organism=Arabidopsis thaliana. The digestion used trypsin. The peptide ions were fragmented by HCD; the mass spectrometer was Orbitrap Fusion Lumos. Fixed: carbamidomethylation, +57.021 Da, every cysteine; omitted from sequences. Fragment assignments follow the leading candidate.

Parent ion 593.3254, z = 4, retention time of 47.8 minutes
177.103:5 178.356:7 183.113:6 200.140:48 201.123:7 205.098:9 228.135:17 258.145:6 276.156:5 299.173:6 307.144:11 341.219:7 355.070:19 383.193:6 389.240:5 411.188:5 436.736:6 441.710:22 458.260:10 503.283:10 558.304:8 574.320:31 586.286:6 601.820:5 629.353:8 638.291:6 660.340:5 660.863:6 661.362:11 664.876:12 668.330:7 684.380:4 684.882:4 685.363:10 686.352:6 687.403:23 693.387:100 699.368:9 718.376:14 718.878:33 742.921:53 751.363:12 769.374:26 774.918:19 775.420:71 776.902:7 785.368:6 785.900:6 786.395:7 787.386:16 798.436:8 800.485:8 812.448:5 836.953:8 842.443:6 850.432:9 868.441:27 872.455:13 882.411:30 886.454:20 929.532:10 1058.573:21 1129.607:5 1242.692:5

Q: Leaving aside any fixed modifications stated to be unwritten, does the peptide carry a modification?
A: Modifications to report: none.

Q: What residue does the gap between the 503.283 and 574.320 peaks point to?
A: The residue mass of alanine (A) is 71.037, which matches the gap of 71.037.

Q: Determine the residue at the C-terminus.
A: Lysine (K)

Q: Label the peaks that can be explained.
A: 276.16 y2; 389.24 y3; 503.28 y4; 574.32 y5; 687.40 y6; 800.49 y7; 929.53 y8; 1058.57 y9; 629.35 y11++; 664.88 y12++; 693.39 y13++; 742.92 y14++; 787.39 b7; 886.45 b8; 785.90 b15++; 842.44 b16++; 258.15 y2-H2O; 684.38 y13-H2O++; 411.19 b4-H2O; 668.33 b6-H2O; 769.37 b7-H2O; 868.44 b8-H2O; 776.90 b15-H2O++; 183.11 internal TV-H2O; 200.14 internal AK; 201.12 internal TV; 228.14 internal NL; 299.17 internal IAN; 458.26 internal KETV; 684.88 y13-H2O++ isotope; 786.40 b15++ isotope

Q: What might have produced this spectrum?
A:
  EGEIKETVVGAAKEEIIANLEK | 0.99

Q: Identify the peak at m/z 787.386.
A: Ion b7 is the peak at m/z 787.386: the first 7 residues (EGEIKET), charge 1+.

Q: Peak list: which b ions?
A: b7, b8, b15 and b16.

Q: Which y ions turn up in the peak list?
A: y2, y3, y4, y5, y6, y7, y8, y9, y11, y12, y13 and y14.

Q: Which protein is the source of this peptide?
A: Thioredoxin H3 (TRX3, Q42403), residues 89 to 110.